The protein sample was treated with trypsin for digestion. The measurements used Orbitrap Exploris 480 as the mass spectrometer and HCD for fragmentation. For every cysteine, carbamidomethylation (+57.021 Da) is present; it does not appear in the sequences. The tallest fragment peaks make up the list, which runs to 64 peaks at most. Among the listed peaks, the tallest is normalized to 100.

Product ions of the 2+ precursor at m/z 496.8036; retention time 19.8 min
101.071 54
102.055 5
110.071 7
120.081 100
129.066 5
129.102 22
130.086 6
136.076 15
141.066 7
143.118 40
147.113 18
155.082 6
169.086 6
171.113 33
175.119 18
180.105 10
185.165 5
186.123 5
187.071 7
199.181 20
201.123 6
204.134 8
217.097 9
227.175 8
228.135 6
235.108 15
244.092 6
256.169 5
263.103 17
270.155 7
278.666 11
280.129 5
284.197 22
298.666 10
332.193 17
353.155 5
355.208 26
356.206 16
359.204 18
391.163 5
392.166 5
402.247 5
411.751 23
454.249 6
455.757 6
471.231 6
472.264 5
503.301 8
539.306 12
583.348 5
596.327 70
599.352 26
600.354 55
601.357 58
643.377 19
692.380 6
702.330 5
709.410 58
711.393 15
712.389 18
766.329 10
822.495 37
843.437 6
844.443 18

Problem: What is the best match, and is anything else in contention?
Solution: AVILGHVQR
Reliability: 0.99
Other contenders: -

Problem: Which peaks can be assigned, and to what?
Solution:
  175.119 y1 +R
  402.247 y3 +VQ
  539.306 y4 +H
  270.155 y4^2
  596.327 y5 +G
  298.666 y5^2
  709.410 y6 +L
  355.208 y6^2
  822.495 y7 +I
  411.751 y7^2
  171.113 b2 +AV
  284.197 b3 +I
  692.380 y6-NH3
  143.118 a2
  101.071 imm Q
  110.071 imm H

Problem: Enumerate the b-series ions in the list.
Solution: b2 and b3.